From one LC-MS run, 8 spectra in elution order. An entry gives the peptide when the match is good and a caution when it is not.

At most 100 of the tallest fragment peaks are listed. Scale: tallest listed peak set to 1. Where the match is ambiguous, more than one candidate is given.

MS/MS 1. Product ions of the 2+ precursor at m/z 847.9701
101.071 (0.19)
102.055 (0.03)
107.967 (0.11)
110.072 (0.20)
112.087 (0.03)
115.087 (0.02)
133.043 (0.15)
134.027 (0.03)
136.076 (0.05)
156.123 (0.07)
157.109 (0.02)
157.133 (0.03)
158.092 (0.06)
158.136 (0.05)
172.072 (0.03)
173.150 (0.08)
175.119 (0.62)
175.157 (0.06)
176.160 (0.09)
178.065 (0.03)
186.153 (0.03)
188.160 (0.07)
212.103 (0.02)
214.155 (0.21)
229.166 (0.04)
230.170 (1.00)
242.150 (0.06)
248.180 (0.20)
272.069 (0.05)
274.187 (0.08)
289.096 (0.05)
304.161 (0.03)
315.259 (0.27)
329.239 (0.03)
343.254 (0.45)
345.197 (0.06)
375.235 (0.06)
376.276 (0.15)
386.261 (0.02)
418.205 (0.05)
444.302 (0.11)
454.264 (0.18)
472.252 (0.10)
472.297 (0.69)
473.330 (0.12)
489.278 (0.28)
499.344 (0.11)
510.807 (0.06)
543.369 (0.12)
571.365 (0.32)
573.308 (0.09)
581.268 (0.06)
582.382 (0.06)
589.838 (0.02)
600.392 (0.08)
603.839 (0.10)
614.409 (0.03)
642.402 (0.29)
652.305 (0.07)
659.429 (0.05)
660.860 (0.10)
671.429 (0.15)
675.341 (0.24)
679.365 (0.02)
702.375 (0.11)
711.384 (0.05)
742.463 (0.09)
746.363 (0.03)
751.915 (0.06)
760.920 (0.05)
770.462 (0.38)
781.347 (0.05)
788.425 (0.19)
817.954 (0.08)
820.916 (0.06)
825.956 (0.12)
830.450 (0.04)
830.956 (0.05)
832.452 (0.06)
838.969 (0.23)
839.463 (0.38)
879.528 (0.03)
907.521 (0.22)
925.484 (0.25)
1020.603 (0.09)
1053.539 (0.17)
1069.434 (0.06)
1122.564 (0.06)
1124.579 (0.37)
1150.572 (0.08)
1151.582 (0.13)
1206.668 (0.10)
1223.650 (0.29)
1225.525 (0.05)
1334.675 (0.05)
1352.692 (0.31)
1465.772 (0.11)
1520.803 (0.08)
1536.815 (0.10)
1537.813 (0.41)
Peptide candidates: {"[+229.1629]-LEVAQHLGENTVR": "almost certain"}
Error: -3.4 ppm; Explained intensity: 68%; Protein match: ATP synthase subunit beta (ATPase, A0AAF0Z413); Order not fixed by the main ion series: G8-E9
Assigned peaks:
101.071	imm Q
102.055	imm E
110.072	imm H
112.087	imm R-NH3
157.109	y1-H2O
158.092	y1-NH3
175.119	y1
230.170	intact tag
274.187	y2
315.259	a1
343.254	b1
375.235	y3
444.302	a2
454.264	b6++
472.252	y4-NH3
472.297	b2
489.278	y4
510.807	b7++
543.369	a3
571.365	b3
603.839	b9++
614.409	a4
642.402	b4
660.860	b10++
675.341	y6
702.375	b11-H2O++
711.384	b11++
742.463	a5
751.915	b12-H2O++
760.920	b12++
770.462	b5
788.425	y7
838.969	precursor-H2O++
839.463	precursor-NH3++
879.528	a6
907.521	b6
925.484	y8
1020.603	b7
1053.539	y9
1124.579	y10
1206.668	b9
1223.650	y11
1334.675	y12-H2O
1352.692	y12

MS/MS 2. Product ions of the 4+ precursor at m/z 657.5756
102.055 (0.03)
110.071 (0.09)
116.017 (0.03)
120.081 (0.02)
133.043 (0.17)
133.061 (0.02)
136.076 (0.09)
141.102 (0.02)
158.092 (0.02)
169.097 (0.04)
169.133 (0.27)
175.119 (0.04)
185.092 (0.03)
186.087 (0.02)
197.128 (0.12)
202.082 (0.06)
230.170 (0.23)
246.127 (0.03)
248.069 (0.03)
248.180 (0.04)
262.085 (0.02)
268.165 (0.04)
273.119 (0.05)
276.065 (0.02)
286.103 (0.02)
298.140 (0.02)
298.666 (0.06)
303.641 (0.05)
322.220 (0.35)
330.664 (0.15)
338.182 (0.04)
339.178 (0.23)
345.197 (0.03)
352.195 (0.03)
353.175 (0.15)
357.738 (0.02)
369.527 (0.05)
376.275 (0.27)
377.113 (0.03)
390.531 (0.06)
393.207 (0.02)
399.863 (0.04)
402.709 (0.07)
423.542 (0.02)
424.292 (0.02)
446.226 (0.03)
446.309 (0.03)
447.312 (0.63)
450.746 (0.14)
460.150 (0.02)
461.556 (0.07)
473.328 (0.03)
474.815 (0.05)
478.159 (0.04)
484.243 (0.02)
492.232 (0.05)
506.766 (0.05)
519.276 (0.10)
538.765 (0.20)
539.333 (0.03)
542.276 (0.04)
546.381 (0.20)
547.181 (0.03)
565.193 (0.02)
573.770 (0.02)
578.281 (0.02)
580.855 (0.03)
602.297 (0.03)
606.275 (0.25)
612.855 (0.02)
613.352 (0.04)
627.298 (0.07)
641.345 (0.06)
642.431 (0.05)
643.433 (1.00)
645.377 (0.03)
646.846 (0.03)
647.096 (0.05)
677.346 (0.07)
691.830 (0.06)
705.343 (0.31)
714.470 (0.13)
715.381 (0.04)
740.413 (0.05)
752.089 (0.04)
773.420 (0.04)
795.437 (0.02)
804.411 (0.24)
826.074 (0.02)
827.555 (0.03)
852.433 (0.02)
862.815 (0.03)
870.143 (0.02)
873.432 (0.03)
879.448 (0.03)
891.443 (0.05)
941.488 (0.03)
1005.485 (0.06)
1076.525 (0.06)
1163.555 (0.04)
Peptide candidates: {"[+229.1629]-DM[+15.9949]NVVSNASC[+57.0215]TTN[+0.9840]C[+57.0215]LAPVAK[+229.1629]": "highly likely"}
Error: -2.8 ppm; Explained intensity: 64%; Protein match: Glyceraldehyde-3-phosphate dehydrogenase (D7RF64); Order not fixed by the main ion series: C10-C14
Assigned peaks:
133.043	imm C(cam)
141.102	int. AP-CO
158.092	int. NA-CO
169.097	int. AP
169.133	int. PV-CO
186.087	int. NA
197.128	int. PV
202.082	int. SN
230.170	intact tag
248.069	int. SC[+57.0215]
262.085	int. M[+15.9949]N
268.165	int. APV
273.119	int. SNA
276.065	int. N[+0.9840]C[+57.0215]
322.220	y4++
345.197	b1
357.738	y5++
376.275	y1
377.113	int. TN[+0.9840]C[+57.0215]
447.312	y2
478.159	int. C[+57.0215]TTN[+0.9840]
492.232	b2
542.276	b3-CH4SO
546.381	y3
578.281	a3
606.275	b3
641.345	b4-CH4SO
643.433	y4
677.346	a4
705.343	b4
714.470	y5
740.413	b5-CH4SO
804.411	b5
827.555	y6
873.432	b6-H2O
891.443	b6
941.488	b7-CH4SO
1005.485	b7
1076.525	b8
1163.555	b9

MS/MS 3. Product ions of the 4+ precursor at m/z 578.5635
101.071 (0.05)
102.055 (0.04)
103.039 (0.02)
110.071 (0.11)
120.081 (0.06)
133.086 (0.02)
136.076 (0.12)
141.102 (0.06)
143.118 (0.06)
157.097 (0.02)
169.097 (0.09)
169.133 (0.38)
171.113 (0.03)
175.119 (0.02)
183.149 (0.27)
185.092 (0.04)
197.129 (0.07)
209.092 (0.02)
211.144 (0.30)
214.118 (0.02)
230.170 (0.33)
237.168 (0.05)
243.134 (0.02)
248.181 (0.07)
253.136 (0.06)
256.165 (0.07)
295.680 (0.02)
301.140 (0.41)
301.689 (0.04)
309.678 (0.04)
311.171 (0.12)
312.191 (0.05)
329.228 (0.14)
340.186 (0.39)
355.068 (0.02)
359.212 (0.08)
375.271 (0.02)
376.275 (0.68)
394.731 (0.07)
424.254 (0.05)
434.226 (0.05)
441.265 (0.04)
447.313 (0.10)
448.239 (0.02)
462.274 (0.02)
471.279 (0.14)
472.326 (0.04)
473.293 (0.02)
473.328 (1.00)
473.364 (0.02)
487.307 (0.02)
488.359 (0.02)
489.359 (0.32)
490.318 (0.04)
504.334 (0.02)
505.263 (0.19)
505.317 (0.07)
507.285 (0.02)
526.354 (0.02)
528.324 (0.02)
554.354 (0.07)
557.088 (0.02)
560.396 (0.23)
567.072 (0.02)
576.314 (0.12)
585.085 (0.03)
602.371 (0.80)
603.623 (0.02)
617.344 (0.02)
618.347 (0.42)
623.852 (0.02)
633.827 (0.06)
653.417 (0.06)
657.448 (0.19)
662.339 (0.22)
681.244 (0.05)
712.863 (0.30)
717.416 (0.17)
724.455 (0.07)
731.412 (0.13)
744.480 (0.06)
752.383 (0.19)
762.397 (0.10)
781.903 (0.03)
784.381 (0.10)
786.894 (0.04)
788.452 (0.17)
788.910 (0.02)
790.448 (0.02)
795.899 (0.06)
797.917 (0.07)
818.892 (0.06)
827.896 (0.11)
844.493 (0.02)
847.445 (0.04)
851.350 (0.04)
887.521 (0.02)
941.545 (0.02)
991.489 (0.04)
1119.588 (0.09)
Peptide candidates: {"[+229.1629]-M[+15.9949]GAIVAVTGDGVNDSPALK[+229.1629] + a sodium ion in place of a proton (+21.982 Da) (site open)": "highly likely"}
Protein match: Sodium/potassium-transporting ATPase subunit alpha (R4VGQ9)
Assigned peaks:
230.170	intact tag
329.228	y4++
376.275	y1
434.226	b2
441.265	b3-CH4SO
489.359	y2
505.263	b3
560.396	y3
576.314	y9++
618.347	b4
633.827	y10++
653.417	b5-CH4SO
657.448	y4
662.339	y11++
712.863	y12++
717.416	b5
724.455	b6-CH4SO
744.480	y5
762.397	y13++
788.452	b6
788.910	y14-H2O++
797.917	y14++
847.445	y15++
887.521	b7

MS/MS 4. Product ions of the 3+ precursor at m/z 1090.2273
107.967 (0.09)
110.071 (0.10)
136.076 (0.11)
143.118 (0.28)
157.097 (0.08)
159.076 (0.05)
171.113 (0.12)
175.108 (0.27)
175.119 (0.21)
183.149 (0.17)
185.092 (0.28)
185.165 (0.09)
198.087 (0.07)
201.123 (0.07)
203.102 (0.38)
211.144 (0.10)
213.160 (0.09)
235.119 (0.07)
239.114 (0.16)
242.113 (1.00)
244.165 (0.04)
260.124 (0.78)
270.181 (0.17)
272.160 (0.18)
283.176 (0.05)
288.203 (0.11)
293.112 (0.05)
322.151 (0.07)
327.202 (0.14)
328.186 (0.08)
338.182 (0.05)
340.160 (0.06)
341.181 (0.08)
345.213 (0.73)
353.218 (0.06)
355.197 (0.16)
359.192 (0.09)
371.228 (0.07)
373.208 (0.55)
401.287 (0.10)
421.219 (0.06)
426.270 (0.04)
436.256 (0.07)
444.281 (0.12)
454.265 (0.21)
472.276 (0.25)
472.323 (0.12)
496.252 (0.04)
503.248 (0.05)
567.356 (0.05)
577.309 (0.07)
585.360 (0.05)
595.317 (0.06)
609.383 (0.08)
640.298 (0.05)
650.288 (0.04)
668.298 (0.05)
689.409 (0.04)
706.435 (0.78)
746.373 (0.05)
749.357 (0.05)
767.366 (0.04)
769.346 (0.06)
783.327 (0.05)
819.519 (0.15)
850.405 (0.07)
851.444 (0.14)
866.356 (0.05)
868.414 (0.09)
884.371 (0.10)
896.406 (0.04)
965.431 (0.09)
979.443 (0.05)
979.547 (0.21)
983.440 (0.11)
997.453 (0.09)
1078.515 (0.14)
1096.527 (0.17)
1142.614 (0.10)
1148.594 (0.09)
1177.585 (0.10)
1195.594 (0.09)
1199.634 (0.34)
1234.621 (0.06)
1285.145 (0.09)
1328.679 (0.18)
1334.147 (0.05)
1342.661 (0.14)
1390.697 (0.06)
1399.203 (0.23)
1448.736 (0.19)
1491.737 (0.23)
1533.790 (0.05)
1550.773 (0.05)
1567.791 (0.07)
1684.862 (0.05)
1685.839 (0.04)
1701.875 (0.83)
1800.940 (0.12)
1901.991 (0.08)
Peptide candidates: {"TTGIVLDTGDGVTHTVPIYEGYC[+57.0215]LPHAILR": "almost certain"}
Error: +0.1 ppm; Explained intensity: 80%; Protein match: Skeletal muscle actin 1 (ActSK1, A0A0B5J9E4); Order not fixed by the main ion series: G9-D10, G11-H14, P17-I18
Assigned peaks:
110.071	imm H
136.076	imm Y
143.118	int. GI-CO
157.097	int. GV
159.076	int. TG
171.113	int. GI
175.108	a2
175.119	y1
183.149	int. PI-CO
185.092	b2-H2O
185.165	int. IV-CO
201.123	int. VT
203.102	b2
211.144	int. PI
213.160	int. IV
235.119	int. PH
239.114	int. TH
242.113	b3-H2O
260.124	b3
270.181	int. GIV
272.160	int. TGI
288.203	y2
293.112	int. YE
322.151	int. THT-H2O
328.186	int. VLD
338.182	int. VTH
340.160	int. THT
345.213	a4
355.197	b4-H2O
371.228	int. TGIV
373.208	b4
401.287	y3
444.281	a5
454.265	b5-H2O
472.276	b5
472.323	y4
503.248	int. PIYE
585.360	b6
609.383	y5
689.409	y6-NH3
706.435	y6
746.373	y12++
819.519	y7
851.444	y14++
979.547	y8
1142.614	y9
1148.594	y20++
1199.634	y10
1234.621	y22++
1285.145	y23++
1328.679	y11
1334.147	y24-NH3++
1342.661	y24++
1390.697	y25-NH3++
1448.736	y26++
1491.737	y12
1533.790	y28++
1567.791	b16
1684.862	y14-NH3
1701.875	y14
1800.940	y15
1901.991	y16

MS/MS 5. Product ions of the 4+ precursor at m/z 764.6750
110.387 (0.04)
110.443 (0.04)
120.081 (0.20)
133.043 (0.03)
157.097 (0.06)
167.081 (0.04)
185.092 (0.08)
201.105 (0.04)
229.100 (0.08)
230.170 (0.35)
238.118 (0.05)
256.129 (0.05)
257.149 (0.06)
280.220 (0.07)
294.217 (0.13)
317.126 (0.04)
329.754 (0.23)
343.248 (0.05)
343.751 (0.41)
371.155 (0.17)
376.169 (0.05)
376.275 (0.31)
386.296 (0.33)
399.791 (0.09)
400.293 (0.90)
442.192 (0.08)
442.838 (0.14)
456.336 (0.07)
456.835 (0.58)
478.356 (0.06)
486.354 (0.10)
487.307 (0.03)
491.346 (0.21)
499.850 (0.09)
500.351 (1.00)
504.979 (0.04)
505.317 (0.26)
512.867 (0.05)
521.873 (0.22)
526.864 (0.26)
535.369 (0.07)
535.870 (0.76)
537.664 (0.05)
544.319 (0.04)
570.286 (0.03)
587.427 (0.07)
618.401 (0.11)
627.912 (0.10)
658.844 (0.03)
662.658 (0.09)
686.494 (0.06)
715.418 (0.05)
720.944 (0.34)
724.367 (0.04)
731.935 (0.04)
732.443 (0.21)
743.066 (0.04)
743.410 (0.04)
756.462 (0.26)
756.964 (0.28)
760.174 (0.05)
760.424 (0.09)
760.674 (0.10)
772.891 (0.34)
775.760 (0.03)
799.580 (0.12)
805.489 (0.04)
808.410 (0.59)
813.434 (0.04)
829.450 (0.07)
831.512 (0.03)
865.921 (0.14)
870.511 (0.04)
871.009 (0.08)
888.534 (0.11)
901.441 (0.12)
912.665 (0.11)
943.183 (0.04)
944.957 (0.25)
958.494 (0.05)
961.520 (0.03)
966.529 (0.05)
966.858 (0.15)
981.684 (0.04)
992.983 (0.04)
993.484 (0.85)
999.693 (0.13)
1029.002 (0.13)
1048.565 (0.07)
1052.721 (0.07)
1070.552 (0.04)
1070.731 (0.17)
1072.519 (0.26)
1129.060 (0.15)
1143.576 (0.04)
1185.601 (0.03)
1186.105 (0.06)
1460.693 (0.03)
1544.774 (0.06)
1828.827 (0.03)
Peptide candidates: unassigned

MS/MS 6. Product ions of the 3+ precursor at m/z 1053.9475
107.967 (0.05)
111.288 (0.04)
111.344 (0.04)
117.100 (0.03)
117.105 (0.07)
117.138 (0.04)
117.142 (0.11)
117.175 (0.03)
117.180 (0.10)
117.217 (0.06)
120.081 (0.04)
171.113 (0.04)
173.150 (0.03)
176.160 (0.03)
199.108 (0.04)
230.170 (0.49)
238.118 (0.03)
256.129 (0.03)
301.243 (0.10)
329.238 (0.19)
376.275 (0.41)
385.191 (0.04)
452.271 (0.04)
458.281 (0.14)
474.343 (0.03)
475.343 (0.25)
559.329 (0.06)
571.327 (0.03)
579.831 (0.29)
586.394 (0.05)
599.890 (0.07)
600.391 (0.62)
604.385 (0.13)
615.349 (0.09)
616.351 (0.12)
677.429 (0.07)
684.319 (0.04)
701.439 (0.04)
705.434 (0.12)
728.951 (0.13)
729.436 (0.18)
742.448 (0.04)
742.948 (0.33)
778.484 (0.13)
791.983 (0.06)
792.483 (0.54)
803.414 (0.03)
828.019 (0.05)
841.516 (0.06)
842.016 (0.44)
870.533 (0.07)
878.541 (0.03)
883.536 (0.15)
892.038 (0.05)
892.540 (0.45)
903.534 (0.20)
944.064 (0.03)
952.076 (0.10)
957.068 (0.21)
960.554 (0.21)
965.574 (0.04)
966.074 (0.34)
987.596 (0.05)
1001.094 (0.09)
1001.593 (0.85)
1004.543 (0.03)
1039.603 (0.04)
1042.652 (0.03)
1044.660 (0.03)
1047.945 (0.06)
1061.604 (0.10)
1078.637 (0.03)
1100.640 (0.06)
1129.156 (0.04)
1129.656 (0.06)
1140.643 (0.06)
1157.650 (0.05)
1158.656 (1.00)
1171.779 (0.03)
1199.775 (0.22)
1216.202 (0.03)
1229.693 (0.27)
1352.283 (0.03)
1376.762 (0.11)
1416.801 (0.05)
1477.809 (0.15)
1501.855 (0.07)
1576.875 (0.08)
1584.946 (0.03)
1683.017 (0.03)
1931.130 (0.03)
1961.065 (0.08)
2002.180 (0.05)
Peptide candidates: {"[+229.1629]-VETGILK[+229.1629]PGMVVTFAPTGPTTEVK[+229.1629]": "more likely than not"}
Assigned peaks:
120.081	imm F
171.113	int. GI
199.108	int. PT
230.170	intact tag
238.118	int. PTG-H2O
256.129	int. PTG
301.243	a1
329.238	b1
376.275	y1
385.191	int. PGMV
452.271	y6++
458.281	b2
475.343	y2
559.329	b3
579.831	y9++
600.391	b7++
604.385	y3
615.349	y10++
616.351	b4
677.429	b9++
701.439	a5
705.434	y4
729.436	b5
742.948	b10++
792.483	b11++
842.016	b12++
883.536	b13-H2O++
892.540	b13++
903.534	y6
957.068	b14-H2O++
960.554	y7
966.074	b14++
1001.593	b15++
1047.945	precursor-H2O+++
1061.604	y8
1100.640	b17++
1129.156	b18++
1129.656	b18++ isotope
1140.643	y9-H2O
1158.656	y9
1171.779	a7
1199.775	b7
1216.202	y19++
1229.693	y10
1376.762	y11
1477.809	y12
1576.875	y13
1683.017	b12
1931.130	b14
1961.065	y17
2002.180	b15

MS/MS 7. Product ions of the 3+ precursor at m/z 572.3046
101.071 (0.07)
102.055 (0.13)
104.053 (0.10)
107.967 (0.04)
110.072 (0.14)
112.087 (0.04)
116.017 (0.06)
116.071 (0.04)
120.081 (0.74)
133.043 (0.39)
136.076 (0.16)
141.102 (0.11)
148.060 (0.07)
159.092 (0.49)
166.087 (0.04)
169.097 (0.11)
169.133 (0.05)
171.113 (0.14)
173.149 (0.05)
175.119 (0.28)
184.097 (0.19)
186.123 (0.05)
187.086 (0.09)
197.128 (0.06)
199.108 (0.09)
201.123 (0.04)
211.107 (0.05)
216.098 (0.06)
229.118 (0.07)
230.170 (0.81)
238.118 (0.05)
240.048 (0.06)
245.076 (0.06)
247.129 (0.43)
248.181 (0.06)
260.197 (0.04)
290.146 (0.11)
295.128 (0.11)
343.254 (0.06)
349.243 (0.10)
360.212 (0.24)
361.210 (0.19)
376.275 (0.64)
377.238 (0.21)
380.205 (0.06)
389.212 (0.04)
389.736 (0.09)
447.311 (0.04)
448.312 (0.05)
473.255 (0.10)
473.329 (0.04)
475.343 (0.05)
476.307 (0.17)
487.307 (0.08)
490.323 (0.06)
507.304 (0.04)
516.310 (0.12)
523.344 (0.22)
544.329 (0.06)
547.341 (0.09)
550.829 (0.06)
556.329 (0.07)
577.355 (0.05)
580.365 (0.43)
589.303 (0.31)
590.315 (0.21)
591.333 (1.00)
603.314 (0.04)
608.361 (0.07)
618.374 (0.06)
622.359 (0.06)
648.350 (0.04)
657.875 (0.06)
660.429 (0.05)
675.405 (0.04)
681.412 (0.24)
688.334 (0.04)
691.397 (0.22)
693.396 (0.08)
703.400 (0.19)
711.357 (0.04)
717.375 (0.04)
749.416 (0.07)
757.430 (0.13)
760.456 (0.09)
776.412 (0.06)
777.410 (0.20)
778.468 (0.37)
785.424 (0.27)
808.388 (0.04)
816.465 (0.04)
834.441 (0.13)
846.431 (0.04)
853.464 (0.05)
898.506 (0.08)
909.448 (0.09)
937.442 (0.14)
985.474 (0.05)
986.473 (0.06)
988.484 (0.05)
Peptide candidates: {"[+229.1629]-FVDWC[+57.0215]PTGFK[+229.1629]": "almost certain"}
Error: -2.0 ppm; Explained intensity: 47%; Order not fixed by the main ion series: none
Assigned peaks:
120.081	imm F
133.043	imm C(cam)
159.092	imm W
230.170	intact tag
349.243	a1
376.275	y1
377.238	b1
389.736	y5++
448.312	a2
476.307	b2
523.344	y2
580.365	y3
591.333	b3
681.412	y4
749.416	a4
760.456	y5-H2O
777.410	b4
778.468	y5
909.448	a5
937.442	b5

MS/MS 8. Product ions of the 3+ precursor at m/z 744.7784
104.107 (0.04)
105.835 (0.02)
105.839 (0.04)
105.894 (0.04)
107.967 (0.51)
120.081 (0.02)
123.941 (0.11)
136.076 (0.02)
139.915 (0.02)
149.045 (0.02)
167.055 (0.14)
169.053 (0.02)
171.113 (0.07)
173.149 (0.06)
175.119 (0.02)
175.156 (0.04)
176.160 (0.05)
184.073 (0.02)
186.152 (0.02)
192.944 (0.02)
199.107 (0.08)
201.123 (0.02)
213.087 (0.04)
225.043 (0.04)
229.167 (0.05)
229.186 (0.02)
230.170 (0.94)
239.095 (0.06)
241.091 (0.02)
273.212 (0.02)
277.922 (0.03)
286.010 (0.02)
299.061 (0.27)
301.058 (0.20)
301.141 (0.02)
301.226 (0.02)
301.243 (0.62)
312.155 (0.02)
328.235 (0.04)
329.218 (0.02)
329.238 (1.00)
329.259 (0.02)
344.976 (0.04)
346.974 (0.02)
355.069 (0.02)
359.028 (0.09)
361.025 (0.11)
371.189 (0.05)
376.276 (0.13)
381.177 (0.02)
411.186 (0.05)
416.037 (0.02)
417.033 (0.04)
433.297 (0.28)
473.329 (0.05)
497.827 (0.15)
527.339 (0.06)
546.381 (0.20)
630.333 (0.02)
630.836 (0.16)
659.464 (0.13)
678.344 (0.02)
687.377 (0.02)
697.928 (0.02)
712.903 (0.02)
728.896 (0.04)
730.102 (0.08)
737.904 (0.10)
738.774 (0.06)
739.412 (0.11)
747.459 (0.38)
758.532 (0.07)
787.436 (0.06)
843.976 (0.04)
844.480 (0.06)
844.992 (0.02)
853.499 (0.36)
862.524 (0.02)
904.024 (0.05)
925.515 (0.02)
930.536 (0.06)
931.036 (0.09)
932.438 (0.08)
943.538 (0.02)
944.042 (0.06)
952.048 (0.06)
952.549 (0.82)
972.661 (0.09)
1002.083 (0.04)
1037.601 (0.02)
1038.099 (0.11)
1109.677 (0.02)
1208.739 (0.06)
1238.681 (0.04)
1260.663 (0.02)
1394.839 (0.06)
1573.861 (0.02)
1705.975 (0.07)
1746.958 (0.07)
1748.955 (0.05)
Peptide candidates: {"[+229.1629]-VPTPDVSVVDLTVILGK[+229.1629], carrying a sodium ion in place of a proton (+21.982 Da) at an undetermined site": "highly likely"}
Protein match: Glyceraldehyde-3-phosphate dehydrogenase (D7RF64)
Assigned peaks:
171.113	int. LG
199.107	int. PT
201.123	int. TV
213.087	int. PD
230.170	intact tag
301.243	a1
312.155	int. PDV
329.238	b1
376.276	y1
411.186	int. PTPD
433.297	y2
527.339	b3
546.381	y3
659.464	y4
697.928	y11++
738.774	precursor-H2O+++
739.412	b5
747.459	y12++
758.532	y5
844.992	y14-NH3++
853.499	y14++
904.024	y15++
925.515	b7
943.538	y16-H2O++
944.042	y16-NH3++
952.549	y16++
972.661	y7
1109.677	y8
1208.739	y9
1260.663	b10
1394.839	y11
1573.861	b13
1705.975	y14

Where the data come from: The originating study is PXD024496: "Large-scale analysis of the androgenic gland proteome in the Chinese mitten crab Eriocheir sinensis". Organism of origin: Eriocheir sinensis. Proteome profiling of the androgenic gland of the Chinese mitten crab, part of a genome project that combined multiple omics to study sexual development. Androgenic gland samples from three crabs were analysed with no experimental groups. Sample details: material: androgenic gland. Cleaved with trypsin. Instrument and fragmentation method: Q Exactive HF, HCD.